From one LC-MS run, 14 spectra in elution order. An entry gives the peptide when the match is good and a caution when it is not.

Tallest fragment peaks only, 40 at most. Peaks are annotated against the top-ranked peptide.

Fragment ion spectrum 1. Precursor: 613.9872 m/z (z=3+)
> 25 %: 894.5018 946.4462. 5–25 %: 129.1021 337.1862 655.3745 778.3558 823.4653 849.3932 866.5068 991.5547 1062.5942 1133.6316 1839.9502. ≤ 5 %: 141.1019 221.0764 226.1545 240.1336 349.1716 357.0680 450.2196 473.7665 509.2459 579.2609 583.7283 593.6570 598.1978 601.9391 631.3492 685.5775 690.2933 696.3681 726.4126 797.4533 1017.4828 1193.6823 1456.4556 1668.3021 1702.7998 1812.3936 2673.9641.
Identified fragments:
y2 +SD	221.0764
y3 +K	349.1716
y4 +T	450.2196
y5 +E	579.2609
y7 +AQ	778.3558
y8 +A	849.3932
y9 +P	946.4462
y10 +A	1017.4828
y10^2	509.2459
b2 +PK	226.1545
b6	655.3745
b8 +PA	823.4653
b9 +A	894.5018
b10 +P	991.5547
b11 +A	1062.5942
b12 +A	1133.6316
b13^2 +Q	631.3492
y6-NH3	690.2933
a9	866.5068
precursor	1839.9502
internal-APA	240.1336
internal-PAAP	337.1862
Peptide: PKKTEAPAAPAAQETKSD (confidence 98%)
Share of listed intensity explained: 83%
Cleavages seen: 11 of 17
Protein: Brain acid soluble protein 1 (BASP1, P80723)
Residues: 148-165
Organism: Homo sapiens

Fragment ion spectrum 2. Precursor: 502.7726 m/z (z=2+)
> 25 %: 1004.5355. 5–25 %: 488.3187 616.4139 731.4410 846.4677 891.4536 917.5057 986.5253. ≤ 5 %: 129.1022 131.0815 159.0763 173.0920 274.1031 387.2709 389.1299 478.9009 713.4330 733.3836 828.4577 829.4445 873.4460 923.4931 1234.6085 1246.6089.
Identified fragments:
y3 +VRL	387.2709
y4 +T	488.3187
y5 +K	616.4139
y6 +D	731.4410
y7 +D	846.4677
y8 +A	917.5057
b2 +SA	159.0763
b3 +D	274.1031
b4 +D	389.1299
b8	873.4460
y6-H2O	713.4330
y7-H2O	828.4577
y7-NH3	829.4445
a2	131.0815
precursor	1004.5355
Peptide: SADDKTVRL (confidence 99%)
Share of listed intensity explained: 84%
Cleavages seen: 7 of 8
Protein: Serine-threonine kinase receptor-associated protein (STRAP, Q9Y3F4)
Residues: 160-168
Organism: Homo sapiens

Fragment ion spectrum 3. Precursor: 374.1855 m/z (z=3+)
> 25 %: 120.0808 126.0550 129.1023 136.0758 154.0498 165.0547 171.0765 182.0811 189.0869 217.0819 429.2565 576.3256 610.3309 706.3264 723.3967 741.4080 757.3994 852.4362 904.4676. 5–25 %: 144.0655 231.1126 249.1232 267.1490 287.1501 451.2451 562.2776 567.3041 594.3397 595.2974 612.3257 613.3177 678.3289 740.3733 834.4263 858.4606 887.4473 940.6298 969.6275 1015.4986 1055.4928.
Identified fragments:
y1 +Y	182.0811
y5	610.3309
y6 +F	757.3994
y7 +F	904.4676
b2 +SE	217.0819
y6-NH3	740.3733
y7-NH3	887.4473
y8-H2O	1015.4986
a2	189.0869
internal-RSGK	429.2565
internal-FFR	451.2451
imm. F	120.0808
imm. Y	136.0758
Peptide: SEFFRSGKY (confidence 99%)
Share of listed intensity explained: 46%
Cleavages seen: 4 of 8
Protein: Alpha-enolase (ENO1, P06733)
Residues: 249-257
Organism: Homo sapiens

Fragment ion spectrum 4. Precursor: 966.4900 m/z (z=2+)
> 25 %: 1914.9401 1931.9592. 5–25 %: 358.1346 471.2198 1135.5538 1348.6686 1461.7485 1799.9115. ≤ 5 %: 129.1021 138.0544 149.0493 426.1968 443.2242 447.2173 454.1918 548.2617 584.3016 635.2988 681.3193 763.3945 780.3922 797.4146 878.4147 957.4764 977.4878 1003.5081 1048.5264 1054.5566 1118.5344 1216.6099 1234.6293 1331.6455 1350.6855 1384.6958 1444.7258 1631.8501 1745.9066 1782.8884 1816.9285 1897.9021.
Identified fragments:
y4	447.2173
y5 +T	548.2617
y6 +S	635.2988
y7 +K	763.3945
y8 +D	878.4147
y9 +V	977.4878
y10 +A	1048.5264
y11 +S	1135.5538
y12 +V	1234.6293
y13 +N	1348.6686
y14 +L	1461.7485
y16 +GI	1631.8501
y17 +N	1745.9066
y18 +A	1816.9285
b4	358.1346
b5 +I	471.2198
b6 +L	584.3016
b8 +NV	797.4146
b11 +SAV	1054.5566
b14 +DKS	1384.6958
b18	1799.9115
y11-NH3	1118.5344
y12-H2O	1216.6099
y13-NH3	1331.6455
y14-NH3	1444.7258
b5-NH3	454.1918
b7-NH3	681.3193
b8-NH3	780.3922
b18-NH3	1782.8884
a5	443.2242
precursor-H2O^2	957.4764
precursor	1931.9592
Peptide: DANGILNVSAVDKSTGKEN (confidence 99%)
Share of listed intensity explained: 85%
Cleavages seen: 16 of 18
Protein: Heat shock cognate 71 kDa protein (HSPA8, P11142)
Residues: 481-499
Organism: Homo sapiens

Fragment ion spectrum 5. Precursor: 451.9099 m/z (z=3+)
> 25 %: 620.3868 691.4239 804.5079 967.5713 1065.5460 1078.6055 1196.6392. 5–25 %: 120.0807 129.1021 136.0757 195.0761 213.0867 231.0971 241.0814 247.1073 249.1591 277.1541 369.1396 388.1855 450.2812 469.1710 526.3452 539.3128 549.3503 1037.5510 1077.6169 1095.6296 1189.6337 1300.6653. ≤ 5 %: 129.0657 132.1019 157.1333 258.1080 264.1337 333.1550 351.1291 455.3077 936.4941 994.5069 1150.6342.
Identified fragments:
y3 +RKF	450.2812
y4 +V	549.3503
y5 +A	620.3868
y6 +A	691.4239
y7 +L	804.5079
y8 +Y	967.5713
y9 +Q	1095.6296
y2-NH3	277.1541
y9-NH3	1078.6055
b2-H2O	241.0814
b3-H2O	369.1396
a2	231.0971
internal-EQ	258.1080
internal-AVRK	455.3077
imm. F	120.0807
imm. Y	136.0757
Peptide: EEQYLAAVRKF (confidence 99%)
Share of listed intensity explained: 64%
Cleavages seen: 7 of 10
Protein: Dihydroxyacetone phosphate acyltransferase (GNPAT, O15228)
Residues: 597-607
Organism: Homo sapiens

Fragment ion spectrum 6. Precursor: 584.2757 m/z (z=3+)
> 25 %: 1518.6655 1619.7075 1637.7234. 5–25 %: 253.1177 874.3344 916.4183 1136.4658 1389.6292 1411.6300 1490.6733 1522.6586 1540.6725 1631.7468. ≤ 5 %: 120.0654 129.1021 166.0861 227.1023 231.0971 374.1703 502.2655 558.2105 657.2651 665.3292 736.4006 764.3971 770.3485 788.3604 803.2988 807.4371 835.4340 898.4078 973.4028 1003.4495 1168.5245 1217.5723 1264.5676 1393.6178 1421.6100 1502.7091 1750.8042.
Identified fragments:
y1 +T	120.0654
y5	558.2105
y7 +NM	803.2988
y8 +A	874.3344
y9 +V	973.4028
y10 +Y	1136.4658
y11 +K	1264.5676
y12 +F	1411.6300
y13 +E	1540.6725
y14 +P	1637.7234
b13	1502.7091
b14 +E	1631.7468
y2-H2O	231.0971
y12-H2O	1393.6178
y13-H2O	1522.6586
y14-H2O	1619.7075
precursor	1750.8042
internal-PE	227.1023
internal-PEF	374.1703
internal-PEFK	502.2655
internal-PEFKY	665.3292
internal-PEFKYV	764.3971
Peptide: IPEFKYVANMHGDET (confidence 99%)
Share of listed intensity explained: 63%
Cleavages seen: 11 of 14
Protein: Carboxypeptidase M (CPM, P14384)
Residues: 73-87
Organism: Homo sapiens

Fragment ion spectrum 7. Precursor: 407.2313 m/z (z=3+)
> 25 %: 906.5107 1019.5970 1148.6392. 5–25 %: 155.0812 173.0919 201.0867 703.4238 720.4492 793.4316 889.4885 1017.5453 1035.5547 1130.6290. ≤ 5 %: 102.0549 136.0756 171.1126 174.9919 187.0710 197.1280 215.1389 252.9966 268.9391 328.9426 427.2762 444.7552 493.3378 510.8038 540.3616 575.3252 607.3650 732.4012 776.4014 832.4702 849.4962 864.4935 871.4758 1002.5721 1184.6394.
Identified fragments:
y5	720.4492
y6 +E	849.4962
y7 +G	906.5107
y8 +L	1019.5970
y9 +E	1148.6392
b2 +AE	201.0867
y3-NH3	427.2762
y4-NH3	540.3616
y5-NH3	703.4238
y6-NH3	832.4702
y7-NH3	889.4885
y7-H2O^2	444.7552
y8-NH3	1002.5721
y9-H2O	1130.6290
a2	173.0919
internal-LG	171.1126
internal-GE	187.0710
imm. E	102.0549
imm. Y	136.0756
Peptide: AELGEYIRRI (confidence 99%)
Share of listed intensity explained: 82%
Cleavages seen: 5 of 9
Protein: Cytoplasmic dynein 1 heavy chain 1 (DYNC1H1, Q14204)
Residues: 2512-2521
Organism: Homo sapiens

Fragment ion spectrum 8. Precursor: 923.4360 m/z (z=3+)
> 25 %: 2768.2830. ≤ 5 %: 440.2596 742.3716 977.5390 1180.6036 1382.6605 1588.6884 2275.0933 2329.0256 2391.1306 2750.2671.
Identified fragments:
y4	440.2596
y11	1180.6036
y13 +SD	1382.6605
y21	2391.1306
b13	1588.6884
b20	2329.0256
precursor	2768.2830
Peptide: YVDDTQFVRFDSDAASPREEPRAP (confidence 60%)

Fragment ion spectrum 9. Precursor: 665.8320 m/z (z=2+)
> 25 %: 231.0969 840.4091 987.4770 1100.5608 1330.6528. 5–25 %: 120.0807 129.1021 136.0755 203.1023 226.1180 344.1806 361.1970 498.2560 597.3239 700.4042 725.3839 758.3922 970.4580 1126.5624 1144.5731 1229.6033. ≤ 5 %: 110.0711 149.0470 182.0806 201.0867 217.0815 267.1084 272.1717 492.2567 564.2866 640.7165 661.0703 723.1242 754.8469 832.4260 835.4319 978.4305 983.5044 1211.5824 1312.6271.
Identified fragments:
y2 +RW	361.1970
y3 +H	498.2560
y4 +V	597.3239
y5 +Q	725.3839
y6 +D	840.4091
y7 +F	987.4770
y8 +L	1100.5608
y9 +E	1229.6033
b2 +TE	231.0969
b3 +L	344.1806
b8	970.4580
b9 +R	1126.5624
y9-H2O	1211.5824
a2	203.1023
precursor	1330.6528
imm. H	110.0711
imm. F	120.0807
Peptide: TELFDQVHRW (confidence 99%)
Share of listed intensity explained: 78%
Cleavages seen: 9 of 9
Protein: Cytochrome b5 reductase 4 (CYB5R4, Q7L1T6)
Residues: 105-114
Organism: Homo sapiens

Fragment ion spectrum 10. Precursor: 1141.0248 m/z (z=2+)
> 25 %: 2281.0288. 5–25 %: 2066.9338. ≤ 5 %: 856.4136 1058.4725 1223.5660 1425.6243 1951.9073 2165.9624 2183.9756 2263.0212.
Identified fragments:
y8	856.4136
y10 +SD	1058.4725
y17	1951.9073
y18 +D	2066.9338
b10	1223.5660
b12 +SD	1425.6243
b19	2165.9624
precursor	2281.0288
Peptide: VDDTQFVRFDSDAASPREEP (confidence 90%)
Share of listed intensity explained: 96%
Cleavages seen: 5 of 19
Protein: HLA class I histocompatibility antigen, B alpha chain (HLA-B, P01889)
Residues: 52-71
Organism: Homo sapiens

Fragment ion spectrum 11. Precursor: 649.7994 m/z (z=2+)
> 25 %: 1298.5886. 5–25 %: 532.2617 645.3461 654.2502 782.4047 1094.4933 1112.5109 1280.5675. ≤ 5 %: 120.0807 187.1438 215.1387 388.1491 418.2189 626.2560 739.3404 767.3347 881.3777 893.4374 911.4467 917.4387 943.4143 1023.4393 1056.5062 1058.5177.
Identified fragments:
y3 +GRW	418.2189
y4 +N	532.2617
y5 +I	645.3461
y6 +H	782.4047
y7 +E	911.4467
y8 +F	1058.5177
b3 +[Gln->pyro-Glu]-QEF	388.1491
b5 +EH	654.2502
b6 +I	767.3347
b7 +N	881.3777
b9 +GR	1094.4933
y7-H2O	893.4374
a5	626.2560
a6	739.3404
precursor	1298.5886
imm. F	120.0807
Peptide: [Gln->pyro-Glu]-QEFEHINGRW (confidence 99%)
Share of listed intensity explained: 86%
Cleavages seen: 7 of 9
Protein: Chromodomain-helicase-DNA-binding protein 3 (CHD3, Q12873)
Residues: 1503-1512
Organism: Homo sapiens

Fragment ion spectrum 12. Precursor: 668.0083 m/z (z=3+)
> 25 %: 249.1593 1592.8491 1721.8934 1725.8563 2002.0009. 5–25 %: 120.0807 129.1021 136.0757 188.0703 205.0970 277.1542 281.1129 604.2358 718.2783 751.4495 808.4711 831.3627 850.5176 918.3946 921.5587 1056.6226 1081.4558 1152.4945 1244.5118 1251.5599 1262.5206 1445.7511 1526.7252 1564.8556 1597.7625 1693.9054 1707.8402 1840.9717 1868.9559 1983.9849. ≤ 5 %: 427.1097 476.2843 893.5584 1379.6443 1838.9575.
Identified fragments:
y2 +FD	281.1129
y5 +GHE	604.2358
y6 +N	718.2783
y7 +L	831.3627
y8 +S	918.3946
y9 +Y	1081.4558
y10 +A	1152.4945
y11 +V	1251.5599
y13 +FK	1526.7252
y14 +A	1597.7625
y15 +K	1725.8563
b2 +YL	277.1542
b4 +KA	476.2843
b6 +FK	751.4495
b7 +V	850.5176
b8 +A	921.5587
b14	1592.8491
b15 +E	1721.8934
b16 +F	1868.9559
y15-H2O	1707.8402
a2	249.1593
a8	893.5584
a14	1564.8556
a15	1693.9054
a16	1840.9717
precursor	2002.0009
imm. F	120.0807
imm. Y	136.0757
Peptide: YLKAFKVAYSLNGHEFD (confidence 99%)
Share of listed intensity explained: 82%
Cleavages seen: 13 of 16
Protein: Lactadherin (MFGE8, Q08431)
Residues: 154-170
Organism: Homo sapiens

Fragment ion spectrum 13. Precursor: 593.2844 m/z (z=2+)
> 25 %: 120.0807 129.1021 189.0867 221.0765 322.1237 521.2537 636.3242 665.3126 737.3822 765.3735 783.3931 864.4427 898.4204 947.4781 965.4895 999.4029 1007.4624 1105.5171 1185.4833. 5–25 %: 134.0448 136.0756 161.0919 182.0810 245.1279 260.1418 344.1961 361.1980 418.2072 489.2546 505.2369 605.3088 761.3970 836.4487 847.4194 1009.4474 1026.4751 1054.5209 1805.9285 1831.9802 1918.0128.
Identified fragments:
y1 +D	134.0448
y2 +S	221.0765
y3 +T	322.1237
y6 +PFV	665.3126
y9 +KFN	1054.5209
b2 +MK	260.1418
b4 +FN	521.2537
b6 +PF	765.3735
b7 +V	864.4427
b8 +T	965.4895
b7-NH3	847.4194
b8-H2O	947.4781
a6	737.3822
a7	836.4487
internal-TS-CO	161.0919
internal-TS	189.0867
internal-PF	245.1279
internal-PFV	344.1961
imm. F	120.0807
Peptide: MKFNPFVTSD (confidence 99%)
Share of listed intensity explained: 56%
Cleavages seen: 7 of 9

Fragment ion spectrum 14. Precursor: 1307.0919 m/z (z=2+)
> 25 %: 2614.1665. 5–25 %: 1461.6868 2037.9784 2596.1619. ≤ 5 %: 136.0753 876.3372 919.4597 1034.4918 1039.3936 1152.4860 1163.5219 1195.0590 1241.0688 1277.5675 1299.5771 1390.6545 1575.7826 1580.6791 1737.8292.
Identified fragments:
y8	919.4597
y9 +D	1034.4918
y10 +E	1163.5219
y11 +N	1277.5675
y12 +L	1390.6545
y13 +A	1461.6868
y15 +YI	1737.8292
y18 +GKD	2037.9784
b8	876.3372
b9 +Y	1039.3936
b10 +I	1152.4860
imm. Y	136.0753
Peptide: [Gln->pyro-Glu]-QDAYDGKDYIALNEDLRSWTAAD (confidence 90%)
Share of listed intensity explained: 25%
Cleavages seen: 9 of 22
Protein: HLA class I histocompatibility antigen, A alpha chain (HLA-A, P04439)
Residues: 139-161
Organism: Homo sapiens

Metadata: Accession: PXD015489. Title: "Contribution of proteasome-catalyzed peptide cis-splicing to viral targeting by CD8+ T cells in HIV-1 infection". This sample is of Homo sapiens origin. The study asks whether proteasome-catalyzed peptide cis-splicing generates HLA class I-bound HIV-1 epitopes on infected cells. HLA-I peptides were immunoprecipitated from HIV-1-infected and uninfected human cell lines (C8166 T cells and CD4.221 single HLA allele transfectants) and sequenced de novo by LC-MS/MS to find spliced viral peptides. Cells lysed, HLA-I complexes immunoprecipitated with W6/32, peptides acid-eluted, RP-HPLC fractionated (odd/even pools without beta2-microglobulin), label-free LC-MS/MS on Orbitrap Fusion Lumos with de novo sequencing. Recorded for this sample: strain: C8166; material: T cell line cells; treatment: uninfected; extract: HLA class I-bound peptides (W6/32 immunoprecipitation). A protease was not used on the sample before the peptides were measured. Instrument of acquisition: Orbitrap Fusion Lumos.